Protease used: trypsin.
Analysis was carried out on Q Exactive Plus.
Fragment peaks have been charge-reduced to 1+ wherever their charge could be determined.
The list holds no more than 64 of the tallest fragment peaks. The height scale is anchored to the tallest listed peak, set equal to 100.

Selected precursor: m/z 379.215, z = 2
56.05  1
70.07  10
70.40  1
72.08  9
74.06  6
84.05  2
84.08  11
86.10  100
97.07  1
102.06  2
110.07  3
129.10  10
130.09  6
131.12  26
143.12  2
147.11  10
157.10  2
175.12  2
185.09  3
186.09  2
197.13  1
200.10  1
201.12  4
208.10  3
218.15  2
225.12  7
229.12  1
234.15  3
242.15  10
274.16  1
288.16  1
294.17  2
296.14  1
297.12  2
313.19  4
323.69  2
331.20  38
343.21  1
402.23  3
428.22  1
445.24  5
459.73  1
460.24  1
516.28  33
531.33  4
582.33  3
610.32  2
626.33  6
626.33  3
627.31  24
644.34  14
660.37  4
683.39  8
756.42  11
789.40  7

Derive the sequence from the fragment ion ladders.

Converting the precursor at m/z 379.215 (2+) to neutral mass gives 756.415 Da.

y series, reading in from the C-terminus, initial value water plus a proton (19.018):
y1 147.11: +128.09 = K
y2 234.15: +87.04 = S
y3 331.20: +97.05 = P
y4 445.24: +114.04 = N
y5 516.28: +71.04 = A
y6 644.34: +128.06 = Q
From the last y ion to the whole peptide (MH+): 113.08 = L/I

The b ions, taken from the N-terminus, build up from a proton (1.007):
b2 242.15: +241.14 = possibly L/I + Q
b3 313.19: +71.04 = A

The peptide that matches is LQANPSK, with a calculated mass of 756.413 Da. Note that the steps do not separate L from I.

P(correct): 99%
Matched peaks: 147.11 [y1] | 234.15 [y2] | 331.20 [y3] | 445.24 [y4] | 516.28 [y5] | 644.34 [y6] | 242.15 [b2] | 313.19 [b3] | 129.10 [y1-H2O] | 130.09 [y1-NH3] | 428.22 [y4-NH3] | 626.33 [y6-H2O] | 627.31 [y6-NH3] | 225.12 [b2-NH3] | 157.10 [int PS-CO] | 185.09 [int PS] | 186.09 [int AN] | 200.10 [int QA] | 70.07 [P immonium] | 84.05 [Q-NH3 immonium] | 84.08 [K-NH3 immonium] | 86.10 [L/I immonium]